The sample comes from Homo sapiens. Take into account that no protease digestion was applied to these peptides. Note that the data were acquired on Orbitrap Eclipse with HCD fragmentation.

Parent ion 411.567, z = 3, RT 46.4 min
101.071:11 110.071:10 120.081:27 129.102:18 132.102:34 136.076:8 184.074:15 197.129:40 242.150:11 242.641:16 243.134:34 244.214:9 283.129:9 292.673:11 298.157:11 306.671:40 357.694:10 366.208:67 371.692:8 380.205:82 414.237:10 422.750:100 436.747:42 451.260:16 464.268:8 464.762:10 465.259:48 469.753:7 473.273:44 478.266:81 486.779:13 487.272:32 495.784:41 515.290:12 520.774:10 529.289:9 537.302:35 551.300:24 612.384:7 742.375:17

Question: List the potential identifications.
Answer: RNGRQFLTQL
Probability correct: 0.99

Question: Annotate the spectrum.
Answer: immonium Q (101.071), immonium F (120.081), y(1) (132.102), y(2)-H2O (242.150), b(4)^2 (242.641), y(2)-NH3 (243.134), b(5)-NH3^2 (298.157), b(5)^2 (306.671), b(6)-NH3^2 (371.692), b(6)^2 (380.205), b(7)^2 (436.747), b(8)-H2O^2 (478.266), b(8)^2 (487.272), b(9)^2 (551.300), b(6)-NH3 (742.375)

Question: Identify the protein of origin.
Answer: Splicing factor 3A subunit 1 (SF3A1, Q15459), residues 176 to 185.

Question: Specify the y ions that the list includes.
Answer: y1.

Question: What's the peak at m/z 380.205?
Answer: m/z 380.205: b(6)^2, the first 6 residues (RNGRQF), charge 2+.

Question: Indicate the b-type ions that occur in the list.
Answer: b4, b5, b6, b7, b8 and b9.